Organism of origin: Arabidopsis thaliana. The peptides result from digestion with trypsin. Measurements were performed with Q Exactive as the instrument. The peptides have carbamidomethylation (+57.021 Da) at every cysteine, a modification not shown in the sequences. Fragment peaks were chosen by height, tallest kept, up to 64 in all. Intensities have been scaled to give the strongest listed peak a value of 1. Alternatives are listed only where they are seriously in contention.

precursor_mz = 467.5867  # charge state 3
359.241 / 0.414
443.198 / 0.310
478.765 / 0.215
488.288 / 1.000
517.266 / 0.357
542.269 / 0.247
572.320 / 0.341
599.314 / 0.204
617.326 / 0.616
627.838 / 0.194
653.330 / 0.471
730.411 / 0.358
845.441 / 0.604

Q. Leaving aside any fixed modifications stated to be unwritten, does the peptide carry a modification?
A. No modification to report.

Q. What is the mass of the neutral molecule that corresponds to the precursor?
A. From (m/z − 1.00728) × 3 we get 1399.738 Da.

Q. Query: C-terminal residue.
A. R, arginine.

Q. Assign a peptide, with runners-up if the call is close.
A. EQAVKDLEEIAR - very high

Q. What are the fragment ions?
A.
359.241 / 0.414 y3
443.198 / 0.310 ?
478.765 / 0.215 y8-17^2+
488.288 / 1.000 y4
517.266 / 0.357 ?
542.269 / 0.247 ?
572.320 / 0.341 y10^2+
599.314 / 0.204 y5-18
617.326 / 0.616 y5
627.838 / 0.194 y11-17^2+
653.330 / 0.471 b6-18
730.411 / 0.358 y6
845.441 / 0.604 y7

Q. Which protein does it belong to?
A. At4g33625 (At4g33625, Q8GXK1), residues 170 to 181.